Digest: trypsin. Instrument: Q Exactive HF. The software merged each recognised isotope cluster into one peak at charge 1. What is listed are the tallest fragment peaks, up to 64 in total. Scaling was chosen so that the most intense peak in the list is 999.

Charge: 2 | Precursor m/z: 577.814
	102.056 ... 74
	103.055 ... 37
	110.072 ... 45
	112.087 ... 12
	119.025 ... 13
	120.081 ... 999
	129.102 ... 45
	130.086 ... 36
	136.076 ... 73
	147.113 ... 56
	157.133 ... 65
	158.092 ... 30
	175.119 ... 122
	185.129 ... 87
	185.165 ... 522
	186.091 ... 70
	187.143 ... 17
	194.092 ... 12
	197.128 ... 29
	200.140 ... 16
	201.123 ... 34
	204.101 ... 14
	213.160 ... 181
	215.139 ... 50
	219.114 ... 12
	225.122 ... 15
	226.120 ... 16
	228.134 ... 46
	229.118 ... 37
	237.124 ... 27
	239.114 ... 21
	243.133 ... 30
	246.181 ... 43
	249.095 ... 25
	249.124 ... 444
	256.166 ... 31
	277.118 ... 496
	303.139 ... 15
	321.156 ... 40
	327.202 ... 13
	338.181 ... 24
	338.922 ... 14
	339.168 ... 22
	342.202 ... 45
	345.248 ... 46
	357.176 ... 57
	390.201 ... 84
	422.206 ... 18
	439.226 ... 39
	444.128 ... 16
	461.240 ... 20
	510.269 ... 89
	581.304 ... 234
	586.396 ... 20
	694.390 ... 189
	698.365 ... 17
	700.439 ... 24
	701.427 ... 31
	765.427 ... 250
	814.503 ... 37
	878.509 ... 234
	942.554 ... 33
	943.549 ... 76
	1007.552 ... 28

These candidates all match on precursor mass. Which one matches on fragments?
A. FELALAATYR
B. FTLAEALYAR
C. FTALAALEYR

A (FELALAATYR). b and y ion matches: 12 for A, 3 for B and 4 for C.

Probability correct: 0.99
Matched peaks: 175.119 (y_1); 338.181 (y_2); 439.226 (y_3); 510.269 (y_4); 581.304 (y_5); 694.390 (y_6); 765.427 (y_7); 878.509 (y_8); 1007.552 (y_9); 277.118 (b_2); 390.201 (b_3); 461.240 (b_4); 158.092 (y_1-NH3); 321.156 (y_2-NH3); 422.206 (y_3-NH3); 249.124 (a_2); 157.133 (LA-CO internal); 185.129 (LA internal); 215.139 (EL-CO internal); 225.122 (EL-H2O internal); 243.133 (EL internal); 256.166 (ALA internal); 327.202 (ALAA internal); 102.056 (immonium E); 112.087 (immonium R-NH3); 120.081 (immonium F); 136.076 (immonium Y)